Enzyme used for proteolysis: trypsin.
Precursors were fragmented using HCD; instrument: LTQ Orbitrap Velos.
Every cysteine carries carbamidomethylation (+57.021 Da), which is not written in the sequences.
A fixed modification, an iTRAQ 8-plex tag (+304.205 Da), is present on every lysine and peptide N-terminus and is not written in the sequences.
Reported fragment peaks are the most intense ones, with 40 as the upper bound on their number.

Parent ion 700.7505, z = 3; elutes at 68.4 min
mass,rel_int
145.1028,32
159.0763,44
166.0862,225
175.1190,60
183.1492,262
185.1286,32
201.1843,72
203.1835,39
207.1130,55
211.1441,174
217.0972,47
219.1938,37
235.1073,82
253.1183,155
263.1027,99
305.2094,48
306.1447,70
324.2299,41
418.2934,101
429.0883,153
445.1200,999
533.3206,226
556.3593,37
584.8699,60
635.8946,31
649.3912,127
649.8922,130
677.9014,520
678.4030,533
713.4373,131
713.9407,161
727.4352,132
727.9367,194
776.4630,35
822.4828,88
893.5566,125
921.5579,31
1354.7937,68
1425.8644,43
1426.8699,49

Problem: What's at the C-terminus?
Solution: F (phenylalanine).

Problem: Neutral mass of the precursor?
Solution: 2099.230 Da. Working: subtract the proton mass 1.00728 from the m/z, then multiply by 3.

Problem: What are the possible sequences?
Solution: IDLRPVLGEGVPILASF
Match confidence: 0.99

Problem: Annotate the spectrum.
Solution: y1 = 166.0862; y2-18 = 235.1073; y2 = 253.1183; whole tag = 305.2094; y3-18 = 306.1447; int PIL = 324.2299; b1 = 418.2934; b2 = 533.3206; b7(2+) = 556.3593; b8(2+) = 584.8699; b9(2+) = 649.3912; b9(2+)+i = 649.8922; b10(2+) = 677.9014; b10(2+)+i = 678.4030; b11(2+) = 727.4352; b11(2+)+i = 727.9367; b10 = 1354.7937

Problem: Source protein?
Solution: Cullin-associated NEDD8-dissociated protein 1 (Cand1, P97536, Rattus norvegicus), residues 642 to 658.